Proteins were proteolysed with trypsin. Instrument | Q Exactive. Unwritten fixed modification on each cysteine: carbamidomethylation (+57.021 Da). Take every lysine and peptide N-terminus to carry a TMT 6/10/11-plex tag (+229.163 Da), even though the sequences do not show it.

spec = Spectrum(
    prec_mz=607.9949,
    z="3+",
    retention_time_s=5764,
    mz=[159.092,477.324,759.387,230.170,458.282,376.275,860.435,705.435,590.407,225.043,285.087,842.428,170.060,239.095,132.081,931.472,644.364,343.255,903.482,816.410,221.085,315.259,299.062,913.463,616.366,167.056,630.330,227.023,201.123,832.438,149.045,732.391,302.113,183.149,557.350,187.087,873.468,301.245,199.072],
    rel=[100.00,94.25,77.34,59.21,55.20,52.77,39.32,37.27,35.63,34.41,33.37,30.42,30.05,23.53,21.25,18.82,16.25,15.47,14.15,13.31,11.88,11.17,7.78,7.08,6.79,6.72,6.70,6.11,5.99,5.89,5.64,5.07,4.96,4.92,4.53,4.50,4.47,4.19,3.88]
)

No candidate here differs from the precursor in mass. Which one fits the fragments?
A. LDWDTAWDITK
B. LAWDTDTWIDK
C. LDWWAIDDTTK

Select A (LDWDTAWDITK).

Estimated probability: 0.99
What each peak is: 376.28 is y1+, 477.32 is y2+, 590.41 is y3+, 705.44 is y4+, 343.26 is b1+, 458.28 is b2+, 644.36 is b3+, 759.39 is b4+, 860.44 is b5+, 931.47 is b6+, 842.43 is b5-H2O+, 913.46 is b6-H2O+, 315.26 is a1+, 616.37 is a3+, 832.44 is a5+, 903.48 is a6+, 302.11 is internal DW, 159.09 is imm W, 230.17 is cleaved tag